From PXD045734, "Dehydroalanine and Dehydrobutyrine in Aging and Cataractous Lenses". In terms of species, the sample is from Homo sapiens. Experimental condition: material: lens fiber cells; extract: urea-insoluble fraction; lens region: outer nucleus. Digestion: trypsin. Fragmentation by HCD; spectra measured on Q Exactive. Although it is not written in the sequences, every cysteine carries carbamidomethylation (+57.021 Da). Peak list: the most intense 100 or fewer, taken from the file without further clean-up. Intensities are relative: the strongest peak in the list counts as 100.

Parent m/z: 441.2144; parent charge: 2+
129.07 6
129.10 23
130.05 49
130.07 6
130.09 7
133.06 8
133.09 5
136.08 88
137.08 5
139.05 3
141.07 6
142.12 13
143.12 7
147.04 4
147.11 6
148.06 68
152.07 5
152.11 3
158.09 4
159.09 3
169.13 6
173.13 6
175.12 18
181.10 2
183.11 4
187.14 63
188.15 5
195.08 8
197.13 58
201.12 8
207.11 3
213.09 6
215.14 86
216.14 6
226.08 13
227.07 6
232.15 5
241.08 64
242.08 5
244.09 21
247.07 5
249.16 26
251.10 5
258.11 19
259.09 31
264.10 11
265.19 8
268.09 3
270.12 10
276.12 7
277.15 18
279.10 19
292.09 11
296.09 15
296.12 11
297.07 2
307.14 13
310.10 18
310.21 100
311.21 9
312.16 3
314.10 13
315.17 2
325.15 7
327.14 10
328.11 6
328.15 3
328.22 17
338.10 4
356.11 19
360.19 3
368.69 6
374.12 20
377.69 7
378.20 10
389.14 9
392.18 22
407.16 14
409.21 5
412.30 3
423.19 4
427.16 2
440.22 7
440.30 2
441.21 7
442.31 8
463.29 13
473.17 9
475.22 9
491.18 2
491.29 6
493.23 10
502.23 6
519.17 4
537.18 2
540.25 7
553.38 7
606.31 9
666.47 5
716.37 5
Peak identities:
m/z 310.21: b3-18
m/z 136.08: imm(Y)
m/z 215.14: b2
m/z 148.06: y1
m/z 187.14: a2
m/z 197.13: b2-18
m/z 130.05: y1-18
m/z 259.09: y2-17
m/z 249.16: internal IY-28
m/z 392.18: internal IYD
m/z 244.09: internal DQ
m/z 374.12: y3-17
m/z 258.11: y2-18
m/z 279.10: internal YD
m/z 277.15: internal IY
m/z 328.22: b3
m/z 407.16: internal YDQ
m/z 463.29: a4
m/z 493.23: internal TIYD
m/z 378.20: internal TIY
m/z 606.31: b5
m/z 311.21: b3-18 13C
m/z 441.21: p(2+)
m/z 276.12: y2
m/z 491.29: b4
m/z 216.14: b2 13C
m/z 716.37: b6-18
m/z 188.15: a2 13C
m/z 251.10: internal YD-28
m/z 137.08: imm(Y) 13C
m/z 360.19: internal TIY-18
m/z 537.18: y4-17
Sequence: ITIYDQE
Match confidence: good, 95%
Modified residues: none
Formula: C39H60N8O15
Theoretical neutral mass: 880.4178 Da
Precursor error: -4.0 ppm
Explained intensity: 60%
Bond coverage: 5 of 6
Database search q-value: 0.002
From protein: Beta-crystallin A3 (CRYBA1, P05813)
Residues: 33-39
Neutral mass: 880.414 Da
Cleavage: one end was not made by the enzyme
Order not shown by the fragments: I1-T2